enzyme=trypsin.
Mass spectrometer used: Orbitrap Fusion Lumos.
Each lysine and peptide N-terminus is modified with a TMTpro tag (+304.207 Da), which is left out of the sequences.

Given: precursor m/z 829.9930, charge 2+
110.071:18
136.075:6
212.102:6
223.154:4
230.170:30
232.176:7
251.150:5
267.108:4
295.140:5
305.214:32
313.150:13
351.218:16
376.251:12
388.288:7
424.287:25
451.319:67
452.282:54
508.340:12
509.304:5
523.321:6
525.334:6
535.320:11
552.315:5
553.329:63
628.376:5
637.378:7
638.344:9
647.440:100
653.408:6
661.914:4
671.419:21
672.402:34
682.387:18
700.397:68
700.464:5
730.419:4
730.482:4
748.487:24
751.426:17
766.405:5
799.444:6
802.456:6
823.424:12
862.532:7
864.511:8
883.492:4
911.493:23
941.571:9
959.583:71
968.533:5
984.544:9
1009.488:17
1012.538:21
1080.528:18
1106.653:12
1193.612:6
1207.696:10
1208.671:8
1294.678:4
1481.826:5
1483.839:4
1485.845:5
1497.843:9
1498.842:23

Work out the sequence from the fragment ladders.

The precursor has m/z 829.9930 and charge 2+, which gives a neutral mass of 1657.971 Da.

From the C-terminus, the y series, with water plus one proton (19.018) as its origin:
y1 451.319: +432.301 = K(+304.21)
y3 647.440: +196.121 = a gap consistent with P + V
y4 748.487: +101.047 = T
y5 862.532: +114.045 = N
y6 959.583: +97.051 = P
y7 1106.653: +147.070 = F
y8 1207.696: +101.043 = T
Delta mass, final y ion to intact peptide (MH+): 451.28 = F with the terminal +304.21

b ladder from the N-terminus, baseline proton = 1.007:
b1 452.282: +451.275 = F with the terminal +304.21
b2 553.329: +101.047 = T
b3 700.397: +147.068 = F
b5 911.493: +211.096 = a gap consistent with N + P
b6 1012.538: +101.045 = T
b8 1208.671: +196.133 = a gap consistent with P + V
Subtract the last b ion from the whole peptide (MH+, less water): 432.30 = K(+304.21)

Sequence with mass gaps: FTFPNT[196.133]K.

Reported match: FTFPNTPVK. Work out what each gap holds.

196.133 = PV (calculated 196.121)
Calculated mass 1657.969 Da; observed 1657.971 Da.

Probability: 0.99
Marked peaks: 647.440 -> y3 | 959.583 -> y6 | 700.397 -> b3 | 451.319 -> y1 | 553.329 -> b2 | 452.282 -> b1 | 672.402 -> a3 | 305.214 -> cleaved tag | 424.287 -> a1 | 748.487 -> y4 | 911.493 -> b5 | 1012.538 -> b6 | 682.387 -> b3-H2O | 313.150 -> int PNT | 1106.653 -> y7 | 535.320 -> b2-H2O | 1207.696 -> y8 | 941.571 -> y6-H2O | 984.544 -> a6 | 1208.671 -> b8 | 862.532 -> y5 | 212.102 -> int PN | 525.334 -> a2 | 295.140 -> int PNT-H2O | 883.492 -> a5 | 730.482 -> y4-H2O